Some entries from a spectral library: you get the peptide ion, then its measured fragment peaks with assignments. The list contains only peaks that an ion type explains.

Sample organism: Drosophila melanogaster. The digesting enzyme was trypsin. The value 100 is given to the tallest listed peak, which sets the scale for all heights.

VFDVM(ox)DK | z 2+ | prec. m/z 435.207
120.081	100	imm F
129.102	56	y1-18
130.086	23	y1-17
147.113	33	y1
219.150	24	a2
262.141	18	y2
345.180	9	y3-64
409.174	10	y3
444.245	14	y4-64
508.253	11	y4
623.274	9	y5
706.342	14	y6-64
770.344	11	y6
Confidence in the match: near certain